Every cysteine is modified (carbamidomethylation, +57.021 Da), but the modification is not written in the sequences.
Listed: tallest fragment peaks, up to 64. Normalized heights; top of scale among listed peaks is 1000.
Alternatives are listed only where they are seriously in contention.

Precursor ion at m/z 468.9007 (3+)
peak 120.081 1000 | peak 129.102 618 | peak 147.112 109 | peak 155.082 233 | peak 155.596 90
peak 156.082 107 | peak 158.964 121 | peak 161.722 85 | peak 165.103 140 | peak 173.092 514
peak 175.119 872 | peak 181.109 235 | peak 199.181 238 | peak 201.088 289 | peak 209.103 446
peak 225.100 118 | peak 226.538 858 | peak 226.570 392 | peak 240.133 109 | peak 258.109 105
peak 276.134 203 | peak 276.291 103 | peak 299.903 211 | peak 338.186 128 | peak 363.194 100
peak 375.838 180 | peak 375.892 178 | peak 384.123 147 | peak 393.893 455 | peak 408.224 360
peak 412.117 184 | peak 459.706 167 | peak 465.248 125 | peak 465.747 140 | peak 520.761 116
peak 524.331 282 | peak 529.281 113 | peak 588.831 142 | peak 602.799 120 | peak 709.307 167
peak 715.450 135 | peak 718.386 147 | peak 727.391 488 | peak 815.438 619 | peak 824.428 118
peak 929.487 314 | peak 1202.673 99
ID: AEFQNPGGSVKDR
ID confidence: 99%
Close rivals: none
Modifications: none
Chemical formula: C59H93N19O21
Error: +0.7 ppm
Explained intensity: 39%
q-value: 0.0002
Measured neutral mass: 1403.680 Da
Annotated peaks: 120.081 [imm F], 173.092 [a2], 175.119 [y1], 201.088 [b2], 408.224 [y8^2], 465.248 [y9^2], 465.747 [y9^2 iso1], 520.761 [y10-17^2], 529.281 [y10^2], 602.799 [y11^2], 718.386 [y7], 815.438 [y8], 929.487 [y9]

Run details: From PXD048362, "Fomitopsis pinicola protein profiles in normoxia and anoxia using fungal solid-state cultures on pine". The analysed material came from Fomitopsis pinicola. Digestion enzyme: trypsin. Measured on Orbitrap Exploris 480.